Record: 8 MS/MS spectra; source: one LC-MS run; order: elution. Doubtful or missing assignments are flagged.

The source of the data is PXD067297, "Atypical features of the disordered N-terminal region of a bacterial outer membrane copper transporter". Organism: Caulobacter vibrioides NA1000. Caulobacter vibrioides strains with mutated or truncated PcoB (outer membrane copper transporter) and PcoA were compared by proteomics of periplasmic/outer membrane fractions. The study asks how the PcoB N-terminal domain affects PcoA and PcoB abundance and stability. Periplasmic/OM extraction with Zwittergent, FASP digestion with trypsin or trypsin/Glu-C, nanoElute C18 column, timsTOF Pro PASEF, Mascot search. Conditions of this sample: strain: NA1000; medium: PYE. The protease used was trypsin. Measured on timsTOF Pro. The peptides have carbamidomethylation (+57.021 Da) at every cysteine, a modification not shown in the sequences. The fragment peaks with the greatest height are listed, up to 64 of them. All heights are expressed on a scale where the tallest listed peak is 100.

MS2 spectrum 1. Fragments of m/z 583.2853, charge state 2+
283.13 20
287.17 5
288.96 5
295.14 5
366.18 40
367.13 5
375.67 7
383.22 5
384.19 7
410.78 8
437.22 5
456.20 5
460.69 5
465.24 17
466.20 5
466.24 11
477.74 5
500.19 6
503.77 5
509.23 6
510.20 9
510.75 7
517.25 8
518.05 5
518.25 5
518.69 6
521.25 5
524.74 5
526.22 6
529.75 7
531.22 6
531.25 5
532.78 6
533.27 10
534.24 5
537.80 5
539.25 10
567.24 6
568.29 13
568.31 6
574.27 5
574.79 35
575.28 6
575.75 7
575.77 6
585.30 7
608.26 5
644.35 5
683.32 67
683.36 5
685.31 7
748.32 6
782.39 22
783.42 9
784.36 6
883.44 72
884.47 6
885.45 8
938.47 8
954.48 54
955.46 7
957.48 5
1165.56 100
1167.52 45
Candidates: none found

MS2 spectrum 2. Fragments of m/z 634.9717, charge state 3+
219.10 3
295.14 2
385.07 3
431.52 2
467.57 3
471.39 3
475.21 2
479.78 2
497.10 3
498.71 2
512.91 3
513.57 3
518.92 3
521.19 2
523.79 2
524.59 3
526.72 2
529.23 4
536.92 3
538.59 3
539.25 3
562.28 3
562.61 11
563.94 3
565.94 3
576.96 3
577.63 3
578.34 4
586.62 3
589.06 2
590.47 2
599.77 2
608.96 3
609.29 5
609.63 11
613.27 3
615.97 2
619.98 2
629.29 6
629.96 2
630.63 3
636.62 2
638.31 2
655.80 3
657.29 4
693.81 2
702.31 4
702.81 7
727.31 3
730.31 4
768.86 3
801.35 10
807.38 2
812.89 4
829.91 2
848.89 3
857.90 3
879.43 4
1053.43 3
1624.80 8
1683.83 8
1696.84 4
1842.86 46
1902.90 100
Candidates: none found

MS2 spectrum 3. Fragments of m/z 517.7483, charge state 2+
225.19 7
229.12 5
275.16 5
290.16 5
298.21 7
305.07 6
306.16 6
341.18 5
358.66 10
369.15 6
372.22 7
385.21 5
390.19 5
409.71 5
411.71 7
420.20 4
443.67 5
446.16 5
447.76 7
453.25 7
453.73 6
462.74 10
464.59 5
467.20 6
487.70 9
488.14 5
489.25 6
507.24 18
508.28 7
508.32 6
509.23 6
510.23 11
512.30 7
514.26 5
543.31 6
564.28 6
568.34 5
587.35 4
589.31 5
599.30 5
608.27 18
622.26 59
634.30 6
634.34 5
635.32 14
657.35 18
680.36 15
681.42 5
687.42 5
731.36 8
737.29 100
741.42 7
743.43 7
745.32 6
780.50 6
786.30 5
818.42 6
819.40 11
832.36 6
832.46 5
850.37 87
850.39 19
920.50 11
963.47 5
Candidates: no peptide assigned

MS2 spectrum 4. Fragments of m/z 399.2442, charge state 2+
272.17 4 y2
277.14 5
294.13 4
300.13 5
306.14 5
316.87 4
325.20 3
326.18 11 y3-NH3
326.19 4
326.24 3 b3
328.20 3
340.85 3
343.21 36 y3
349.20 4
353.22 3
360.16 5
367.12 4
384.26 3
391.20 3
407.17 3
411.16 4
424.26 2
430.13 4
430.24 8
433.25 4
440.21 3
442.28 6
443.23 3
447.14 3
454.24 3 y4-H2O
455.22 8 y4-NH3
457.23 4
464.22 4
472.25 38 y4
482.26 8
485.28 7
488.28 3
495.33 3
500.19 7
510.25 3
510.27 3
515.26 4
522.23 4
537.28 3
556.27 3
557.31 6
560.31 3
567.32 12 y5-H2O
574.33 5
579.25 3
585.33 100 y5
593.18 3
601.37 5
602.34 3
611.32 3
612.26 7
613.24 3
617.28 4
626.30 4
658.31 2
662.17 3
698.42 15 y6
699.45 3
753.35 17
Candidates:
1. VLLEAPR [80%]

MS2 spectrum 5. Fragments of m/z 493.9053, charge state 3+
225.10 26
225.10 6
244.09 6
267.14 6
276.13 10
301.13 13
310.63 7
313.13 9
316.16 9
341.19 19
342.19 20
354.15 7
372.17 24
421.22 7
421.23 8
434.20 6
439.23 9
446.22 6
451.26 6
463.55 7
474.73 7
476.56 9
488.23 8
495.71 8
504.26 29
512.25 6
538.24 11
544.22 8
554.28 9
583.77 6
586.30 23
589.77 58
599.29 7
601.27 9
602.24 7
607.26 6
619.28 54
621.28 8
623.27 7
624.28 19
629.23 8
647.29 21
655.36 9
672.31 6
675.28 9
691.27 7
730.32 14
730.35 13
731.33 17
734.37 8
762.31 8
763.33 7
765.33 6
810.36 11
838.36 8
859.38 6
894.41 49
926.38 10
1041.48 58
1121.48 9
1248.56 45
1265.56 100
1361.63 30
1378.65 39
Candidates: no reliable match

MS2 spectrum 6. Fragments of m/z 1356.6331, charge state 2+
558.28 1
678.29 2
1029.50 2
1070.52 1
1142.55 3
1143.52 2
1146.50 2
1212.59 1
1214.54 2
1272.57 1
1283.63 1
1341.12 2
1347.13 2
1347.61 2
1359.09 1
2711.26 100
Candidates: none found

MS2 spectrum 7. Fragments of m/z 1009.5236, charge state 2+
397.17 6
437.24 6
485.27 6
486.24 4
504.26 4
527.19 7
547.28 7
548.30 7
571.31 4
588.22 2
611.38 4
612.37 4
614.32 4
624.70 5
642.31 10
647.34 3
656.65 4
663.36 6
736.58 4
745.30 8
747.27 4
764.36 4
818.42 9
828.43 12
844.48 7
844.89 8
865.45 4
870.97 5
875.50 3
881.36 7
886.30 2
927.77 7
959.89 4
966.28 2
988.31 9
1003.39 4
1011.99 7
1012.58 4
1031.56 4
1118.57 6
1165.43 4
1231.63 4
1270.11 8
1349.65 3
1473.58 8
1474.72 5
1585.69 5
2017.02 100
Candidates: unknown

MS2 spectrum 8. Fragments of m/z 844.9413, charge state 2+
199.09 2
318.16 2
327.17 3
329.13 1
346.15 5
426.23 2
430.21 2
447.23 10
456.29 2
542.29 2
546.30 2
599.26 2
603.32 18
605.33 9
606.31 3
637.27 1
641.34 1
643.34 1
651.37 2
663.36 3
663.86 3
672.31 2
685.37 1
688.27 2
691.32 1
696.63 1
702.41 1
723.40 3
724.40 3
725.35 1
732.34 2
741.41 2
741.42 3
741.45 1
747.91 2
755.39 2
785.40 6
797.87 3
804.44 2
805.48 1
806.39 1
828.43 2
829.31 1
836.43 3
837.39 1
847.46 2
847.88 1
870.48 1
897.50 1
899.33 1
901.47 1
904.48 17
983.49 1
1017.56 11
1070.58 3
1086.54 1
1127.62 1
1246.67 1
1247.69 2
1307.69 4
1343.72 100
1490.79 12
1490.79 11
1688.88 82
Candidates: no peptide assigned